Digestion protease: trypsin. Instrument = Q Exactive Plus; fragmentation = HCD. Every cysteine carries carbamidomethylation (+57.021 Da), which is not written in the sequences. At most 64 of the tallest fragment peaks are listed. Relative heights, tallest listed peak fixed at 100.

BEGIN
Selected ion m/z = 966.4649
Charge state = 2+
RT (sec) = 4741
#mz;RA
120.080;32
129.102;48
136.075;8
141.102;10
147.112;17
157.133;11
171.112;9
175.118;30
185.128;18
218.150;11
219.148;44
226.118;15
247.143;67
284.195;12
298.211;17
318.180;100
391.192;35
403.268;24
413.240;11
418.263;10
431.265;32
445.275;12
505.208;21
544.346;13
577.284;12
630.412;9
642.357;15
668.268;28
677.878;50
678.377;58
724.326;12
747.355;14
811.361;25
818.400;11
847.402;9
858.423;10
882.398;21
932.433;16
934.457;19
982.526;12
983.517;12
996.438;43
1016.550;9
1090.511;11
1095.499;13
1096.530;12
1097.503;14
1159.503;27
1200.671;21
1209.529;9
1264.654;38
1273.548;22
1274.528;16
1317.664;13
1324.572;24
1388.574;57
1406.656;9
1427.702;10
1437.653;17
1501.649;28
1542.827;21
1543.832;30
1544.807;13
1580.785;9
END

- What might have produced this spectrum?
  * FVALLDNYNASM(ox)SVSER: 0.99

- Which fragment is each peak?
  175.12 is y1 +R; 391.19 is y3 +SE; 724.33 is y6 +M(ox)SV; 811.36 is y7 +S; 882.40 is y8 +A; 996.44 is y9 +N; 1159.50 is y10 +Y; 1273.55 is y11 +N; 1388.57 is y12 +D; 1501.65 is y13 +L; 247.14 is b2 +FV; 318.18 is b3 +A; 431.27 is b4 +L; 544.35 is b5 +L; 818.40 is y8-CH4SO; 1095.50 is y10-CH4SO; 1324.57 is y12-CH4SO; 1437.65 is y13-CH4SO; 219.15 is a2; 403.27 is a4; 934.46 is p-CH4SO²⁺; 157.13 is AL-CO internal; 171.11 is VA internal; 185.13 is AL internal; 284.20 is VAL internal; 298.21 is ALL internal; 413.24 is ALLD internal; 120.08 is immonium F; 136.08 is immonium Y